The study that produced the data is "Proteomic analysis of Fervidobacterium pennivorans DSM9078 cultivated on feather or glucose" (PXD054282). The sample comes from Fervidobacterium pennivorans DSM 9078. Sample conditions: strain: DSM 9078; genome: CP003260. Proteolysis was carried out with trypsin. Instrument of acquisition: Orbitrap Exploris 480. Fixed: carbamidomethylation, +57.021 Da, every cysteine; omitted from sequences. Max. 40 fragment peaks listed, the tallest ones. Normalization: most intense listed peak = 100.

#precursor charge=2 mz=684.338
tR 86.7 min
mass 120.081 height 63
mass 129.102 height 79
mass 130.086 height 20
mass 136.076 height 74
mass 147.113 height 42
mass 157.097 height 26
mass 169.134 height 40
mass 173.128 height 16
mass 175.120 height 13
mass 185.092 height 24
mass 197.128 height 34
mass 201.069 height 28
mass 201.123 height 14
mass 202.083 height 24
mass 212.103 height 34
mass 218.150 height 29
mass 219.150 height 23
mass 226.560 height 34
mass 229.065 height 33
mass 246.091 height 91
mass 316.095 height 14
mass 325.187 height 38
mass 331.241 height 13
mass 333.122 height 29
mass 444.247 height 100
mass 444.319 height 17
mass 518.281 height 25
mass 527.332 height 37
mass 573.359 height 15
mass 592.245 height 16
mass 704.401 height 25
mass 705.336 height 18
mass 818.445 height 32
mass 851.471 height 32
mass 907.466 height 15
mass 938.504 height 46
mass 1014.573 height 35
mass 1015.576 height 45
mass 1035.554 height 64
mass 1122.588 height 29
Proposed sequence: MNSPSFMELLAK
How sure: very strong, 99%
Mods: none
Explained intensity: 55%
Source protein: 3-keto-5-aminohexanoate cleavage protein (Ferpe_0539, H9UAY4)
Location: 119-130
Organism: Fervidobacterium pennivorans
Neutral mass: 1366.661 Da
Stretches of unproven order: M1-N2
Matched peaks: 120.081: imm(F) | 129.102: y1-H2O | 130.086: y1-NH3 | 147.113: y1 | 157.097: SP-CO internal | 185.092: SP internal | 201.123: y2-NH3 | 202.083: NS internal | 218.150: y2 | 229.065: b2-NH3 | 246.091: b2 | 316.095: b3-NH3 | 333.122: b3 | 444.319: y4 | 518.281: y9^2 | 573.359: y5 | 592.245: PSFME internal | 704.401: y6 | 851.471: y7 | 938.504: y8 | 1035.554: y9 | 1122.588: y10